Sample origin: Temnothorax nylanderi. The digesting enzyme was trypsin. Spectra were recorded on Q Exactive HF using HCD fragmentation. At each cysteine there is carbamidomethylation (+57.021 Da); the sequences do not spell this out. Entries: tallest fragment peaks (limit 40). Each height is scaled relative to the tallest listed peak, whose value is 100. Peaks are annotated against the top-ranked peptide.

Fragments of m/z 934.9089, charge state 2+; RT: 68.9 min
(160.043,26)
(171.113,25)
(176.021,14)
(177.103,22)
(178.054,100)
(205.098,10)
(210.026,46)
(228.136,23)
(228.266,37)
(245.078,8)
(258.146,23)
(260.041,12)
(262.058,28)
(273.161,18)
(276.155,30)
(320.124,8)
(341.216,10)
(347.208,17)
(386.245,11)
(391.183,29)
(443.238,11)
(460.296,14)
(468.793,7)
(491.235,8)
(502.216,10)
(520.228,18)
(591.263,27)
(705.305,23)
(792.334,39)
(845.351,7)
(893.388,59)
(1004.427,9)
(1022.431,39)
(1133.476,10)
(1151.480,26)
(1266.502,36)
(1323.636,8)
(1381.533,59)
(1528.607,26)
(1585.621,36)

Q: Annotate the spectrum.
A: {"1381.53": "y12", "893.39": "y8", "792.33": "y7", "1022.43": "y9", "1585.62": "y14", "1266.50": "y11", "276.16": "y2", "391.18": "y3", "591.26": "y5", "1151.48": "y10", "1528.61": "y13", "171.11": "b2", "705.31": "y6", "258.15": "y2-H2O", "228.14": "internal GLG", "177.10": "internal GF-CO", "520.23": "y4", "502.22": "y4-H2O", "1133.48": "y10-H2O", "341.22": "b4", "205.10": "internal GF", "1004.43": "y9-H2O", "320.12": "internal GFD", "245.08": "internal DE"}

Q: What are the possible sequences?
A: LGLGFDDEETSNAEDEK
Probability correct: 99%

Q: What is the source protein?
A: Heat shock protein 83 (LOC112459073, A0A6J1QBM1, Temnothorax curvispinosus), residues 686 to 702; it is shared, with other genes numbering 1.

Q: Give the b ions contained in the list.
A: b2 and b4.